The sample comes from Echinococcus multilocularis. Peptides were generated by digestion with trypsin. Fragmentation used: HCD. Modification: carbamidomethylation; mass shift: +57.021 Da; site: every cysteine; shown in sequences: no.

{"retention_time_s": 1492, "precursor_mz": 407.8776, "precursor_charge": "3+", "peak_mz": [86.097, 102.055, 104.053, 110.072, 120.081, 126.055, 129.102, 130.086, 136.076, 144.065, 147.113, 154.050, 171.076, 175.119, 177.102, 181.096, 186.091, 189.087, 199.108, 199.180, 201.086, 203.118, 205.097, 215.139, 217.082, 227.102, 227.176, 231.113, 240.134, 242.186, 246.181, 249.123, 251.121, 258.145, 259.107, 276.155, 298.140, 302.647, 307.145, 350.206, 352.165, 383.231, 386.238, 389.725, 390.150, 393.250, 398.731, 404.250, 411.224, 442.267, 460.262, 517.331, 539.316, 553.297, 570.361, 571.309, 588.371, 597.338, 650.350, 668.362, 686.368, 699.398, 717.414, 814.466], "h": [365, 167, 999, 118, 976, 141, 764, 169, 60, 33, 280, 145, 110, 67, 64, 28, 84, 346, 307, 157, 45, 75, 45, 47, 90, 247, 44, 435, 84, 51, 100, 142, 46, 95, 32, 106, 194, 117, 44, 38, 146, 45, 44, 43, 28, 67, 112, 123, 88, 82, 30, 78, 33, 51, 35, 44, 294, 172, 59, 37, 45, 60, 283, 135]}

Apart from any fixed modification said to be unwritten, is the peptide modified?
Nope.

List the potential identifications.
EFMPEALKEK (99%)

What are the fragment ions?
L/I immonium 86.097
a1+ 102.055
M immonium 104.053
F immonium 120.081
y1-H2O+ 129.102
y1-NH3+ 130.086
y1+ 147.113
int(PE-CO) 199.108
int(EA) 201.086
int(PE) 227.102
int(LK) 242.186
a2+ 249.123
y2-H2O+ 258.145
b2-H2O+ 259.107
y2+ 276.155
int(PEA) 298.140
y6-H2O++ 350.206
y3-H2O+ 386.238
b3-H2O+ 390.150
y7-H2O++ 398.731
y3+ 404.250
int(PEAL) 411.224
int(EALK) 442.267
y4+ 517.331
int(PEALK) 539.316
y5-H2O+ 570.361
y5+ 588.371
int(PEALKE) 668.362
y6-H2O+ 699.398
y6+ 717.414
y7+ 814.466

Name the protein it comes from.
serine--tRNA ligase (EmuJ_001197300, A0A068XUU2), residues 461 to 470.

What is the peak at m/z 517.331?
m/z 517.331, ion y4+, the last 4 residues (LKEK), charge 1+.

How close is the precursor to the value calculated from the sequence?
Calculated m/z 407.8776 implies an error of -0.1 ppm.

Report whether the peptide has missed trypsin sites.
1, on the C-terminal side of K8.